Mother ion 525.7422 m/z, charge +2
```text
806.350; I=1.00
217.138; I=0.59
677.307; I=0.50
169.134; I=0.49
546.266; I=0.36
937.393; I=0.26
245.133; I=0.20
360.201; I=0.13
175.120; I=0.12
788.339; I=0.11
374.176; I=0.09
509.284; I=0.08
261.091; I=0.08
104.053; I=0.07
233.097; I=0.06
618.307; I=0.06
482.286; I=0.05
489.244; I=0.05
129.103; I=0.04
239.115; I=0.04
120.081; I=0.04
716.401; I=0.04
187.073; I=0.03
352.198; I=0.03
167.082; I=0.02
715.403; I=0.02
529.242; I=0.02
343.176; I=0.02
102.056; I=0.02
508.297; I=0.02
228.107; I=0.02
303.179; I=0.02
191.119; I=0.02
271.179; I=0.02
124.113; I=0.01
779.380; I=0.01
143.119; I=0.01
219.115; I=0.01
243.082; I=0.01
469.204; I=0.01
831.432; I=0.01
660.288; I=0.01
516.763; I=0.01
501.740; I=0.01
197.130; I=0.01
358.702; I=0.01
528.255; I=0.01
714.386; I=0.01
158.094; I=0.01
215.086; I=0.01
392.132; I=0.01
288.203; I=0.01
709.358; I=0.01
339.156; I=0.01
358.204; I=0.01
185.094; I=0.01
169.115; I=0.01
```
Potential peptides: {"LMEMGEGQR": "99%"}
Modified residues: none
Chemical formula: C41H71N13O15S2
Theoretical neutral mass: 1049.4634 Da
Precursor mass error: +6.1 ppm
Share of listed intensity explained: 76%
Backbone bonds with an ion: 8 of 8
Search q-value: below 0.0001
Protein: Type I-C CRISPR-associated protein Cas7/Csd2 (cas7c, A0A4P6HPD2)
Position in protein: 53-61
Residues whose order the peaks leave open: none
Annotated peaks:
imm E: 102.056
imm M: 104.053
y1-NH3: 158.094
y1: 175.120
internal-GE: 187.073
a2: 217.138
internal-ME-CO: 233.097
internal-ME-H2O: 243.082
b2: 245.133
internal-ME: 261.091
y2: 303.179
y6 2+: 339.156
y3-NH3: 343.176
y3: 360.201
b3: 374.176
internal-MEM: 392.132
y8 2+: 469.204
y4: 489.244
y5-H2O: 528.255
y5-NH3: 529.242
y5: 546.266
y6: 677.307
y7-H2O: 788.339
y7: 806.350
y8: 937.393

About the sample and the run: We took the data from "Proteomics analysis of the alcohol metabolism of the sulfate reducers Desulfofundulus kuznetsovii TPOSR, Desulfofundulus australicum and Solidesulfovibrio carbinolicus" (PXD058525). Recorded for this sample: material: cells; genotype: wild type; treatment: electron donor: methanol; dose: 20 mM; medium: sulfate basal medium with cobalt and vitamin B12; time: mid-exponential phase. Digested with trypsin. These are HCD spectra acquired on Orbitrap Exploris 480.